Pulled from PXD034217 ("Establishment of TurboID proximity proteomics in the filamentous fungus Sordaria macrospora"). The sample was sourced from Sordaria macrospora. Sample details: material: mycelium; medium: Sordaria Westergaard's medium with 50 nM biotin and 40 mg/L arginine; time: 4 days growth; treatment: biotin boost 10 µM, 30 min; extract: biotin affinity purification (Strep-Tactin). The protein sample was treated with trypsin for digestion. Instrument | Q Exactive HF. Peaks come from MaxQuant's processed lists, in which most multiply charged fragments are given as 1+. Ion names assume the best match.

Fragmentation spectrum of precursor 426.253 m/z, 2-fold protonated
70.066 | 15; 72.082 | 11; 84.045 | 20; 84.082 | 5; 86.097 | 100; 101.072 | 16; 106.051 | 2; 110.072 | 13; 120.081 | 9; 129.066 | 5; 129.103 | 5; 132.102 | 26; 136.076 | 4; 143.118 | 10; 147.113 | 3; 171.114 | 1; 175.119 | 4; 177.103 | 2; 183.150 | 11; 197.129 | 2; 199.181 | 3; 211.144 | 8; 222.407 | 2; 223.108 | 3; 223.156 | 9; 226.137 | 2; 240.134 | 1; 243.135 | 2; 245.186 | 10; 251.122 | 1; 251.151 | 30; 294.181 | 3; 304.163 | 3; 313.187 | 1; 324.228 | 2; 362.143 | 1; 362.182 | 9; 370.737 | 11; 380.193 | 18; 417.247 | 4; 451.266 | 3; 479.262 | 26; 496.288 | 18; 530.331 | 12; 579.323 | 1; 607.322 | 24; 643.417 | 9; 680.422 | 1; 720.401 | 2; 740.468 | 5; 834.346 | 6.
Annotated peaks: immonium V 72.082 | immonium E-H2O 84.045 | immonium L/I 86.097 | immonium Q 101.072 | immonium H 110.072 | y1 132.102 | a2 223.156 | b4++ 240.134 | internal LE 243.135 | y2 245.186 | b2 251.151 | b5++ 304.163 | b3-H2O 362.182 | b3 380.193 | parent-H2O++ 417.247 | a4 451.266 | b4 479.262 | a5 579.323 | b5 607.322 | b6 720.401
Shortlist: {"HLEVQLL": 0.45, "HIEVQLL": 0.45}
Leucine and isoleucine cannot be told apart here.